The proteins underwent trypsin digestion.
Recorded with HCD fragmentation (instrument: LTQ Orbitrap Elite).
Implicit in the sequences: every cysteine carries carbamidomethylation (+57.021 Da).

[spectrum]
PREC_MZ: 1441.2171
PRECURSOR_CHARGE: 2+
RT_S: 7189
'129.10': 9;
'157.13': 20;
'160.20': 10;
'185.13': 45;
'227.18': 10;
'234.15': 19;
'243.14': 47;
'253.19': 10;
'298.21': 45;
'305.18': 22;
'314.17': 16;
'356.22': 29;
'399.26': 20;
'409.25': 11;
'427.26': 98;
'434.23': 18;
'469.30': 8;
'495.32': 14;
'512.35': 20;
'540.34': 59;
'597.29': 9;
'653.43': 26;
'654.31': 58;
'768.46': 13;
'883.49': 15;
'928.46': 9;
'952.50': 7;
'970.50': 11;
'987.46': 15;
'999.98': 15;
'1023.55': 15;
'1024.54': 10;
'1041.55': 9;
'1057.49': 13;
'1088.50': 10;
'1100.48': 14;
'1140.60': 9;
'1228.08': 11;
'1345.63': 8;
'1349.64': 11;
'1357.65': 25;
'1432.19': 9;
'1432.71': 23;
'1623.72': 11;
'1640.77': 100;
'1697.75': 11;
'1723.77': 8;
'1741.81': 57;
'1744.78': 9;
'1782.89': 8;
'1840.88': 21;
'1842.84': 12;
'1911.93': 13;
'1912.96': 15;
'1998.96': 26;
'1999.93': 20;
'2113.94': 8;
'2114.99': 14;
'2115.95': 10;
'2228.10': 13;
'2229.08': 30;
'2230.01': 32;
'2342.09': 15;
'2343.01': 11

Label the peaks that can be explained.
y_2+ (234.15) | y_3+ (305.18) | y_4+ (434.23) | y_5+ (597.29) | y_6+ (654.31) | y_10+ (1100.48) | y_12+ (1357.65) | y_15+ (1640.77) | y_16+ (1741.81) | y_17+ (1840.88) | y_18+ (1911.93) | y_19+ (1998.96) | y_19++ (999.98) | y_20++ (1057.49) | y_22+ (2342.09) | y_23++ (1228.08) | b_2+ (185.13) | b_3+ (298.21) | b_4+ (427.26) | b_5+ (540.34) | b_6+ (653.43) | b_7+ (768.46) | b_8+ (883.49) | b_9+ (970.50) | b_10+ (1041.55) | b_21+ (2228.10) | y_1-H2O+ (129.10) | y_15-NH3+ (1623.72) | b_4-H2O+ (409.25) | b_9-H2O+ (952.50) | b_10-H2O+ (1023.55) | a_2+ (157.13) | a_4+ (399.26) | a_5+ (512.35) | precursor-NH3++ (1432.71) | LL internal (227.18) | LE internal (243.14) | LLE internal (356.22) | LLEL internal (469.30) | b_21+ isotope (2229.08)

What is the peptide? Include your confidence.
ALLELLDDSAVTPGETRPAYDGYEASK
Chance of being right: 99%
Other candidates: none

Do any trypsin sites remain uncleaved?
No missed sites.

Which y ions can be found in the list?
y2, y3, y4, y5, y6, y10, y12, y15, y16, y17, y18, y19, y20, y22 and y23.